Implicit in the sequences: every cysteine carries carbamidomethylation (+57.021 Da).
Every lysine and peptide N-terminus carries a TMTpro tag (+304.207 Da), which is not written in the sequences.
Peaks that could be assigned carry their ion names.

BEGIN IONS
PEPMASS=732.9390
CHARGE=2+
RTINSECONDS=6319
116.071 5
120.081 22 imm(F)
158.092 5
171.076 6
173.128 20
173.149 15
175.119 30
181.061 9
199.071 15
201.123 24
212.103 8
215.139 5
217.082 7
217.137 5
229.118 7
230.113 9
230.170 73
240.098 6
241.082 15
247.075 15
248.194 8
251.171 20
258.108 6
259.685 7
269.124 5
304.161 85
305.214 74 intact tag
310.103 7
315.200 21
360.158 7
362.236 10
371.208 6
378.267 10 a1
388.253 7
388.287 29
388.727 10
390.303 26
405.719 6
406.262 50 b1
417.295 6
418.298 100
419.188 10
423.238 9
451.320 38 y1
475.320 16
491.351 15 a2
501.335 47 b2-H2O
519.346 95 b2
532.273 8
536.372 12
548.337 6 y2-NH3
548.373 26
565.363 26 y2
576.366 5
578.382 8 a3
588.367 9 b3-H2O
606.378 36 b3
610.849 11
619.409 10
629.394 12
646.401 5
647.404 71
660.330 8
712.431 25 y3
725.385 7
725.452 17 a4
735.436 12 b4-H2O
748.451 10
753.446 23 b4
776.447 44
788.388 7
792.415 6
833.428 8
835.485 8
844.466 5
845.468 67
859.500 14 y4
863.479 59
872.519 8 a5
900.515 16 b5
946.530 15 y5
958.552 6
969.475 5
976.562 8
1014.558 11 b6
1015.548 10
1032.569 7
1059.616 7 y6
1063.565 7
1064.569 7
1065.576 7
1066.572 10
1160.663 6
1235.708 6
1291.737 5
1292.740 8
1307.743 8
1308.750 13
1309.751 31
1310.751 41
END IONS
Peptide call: TLSFFNK
Probability: 99%
PTMs: only the fixed ones
Molecular formula: C57[13C]14H111N11[15N]4O17
Calculated monoisotopic mass: 1463.8633 Da
Bond coverage: 6 of 6
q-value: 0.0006
Organism: Homo sapiens
Neutral mass: 1463.863 Da
Order taken from the database: none

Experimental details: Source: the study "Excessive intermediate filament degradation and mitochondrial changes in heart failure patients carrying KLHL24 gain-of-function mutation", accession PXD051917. The sample analysed here came from Homo sapiens. Protease used: trypsin. These are HCD spectra acquired on Orbitrap Exploris 480.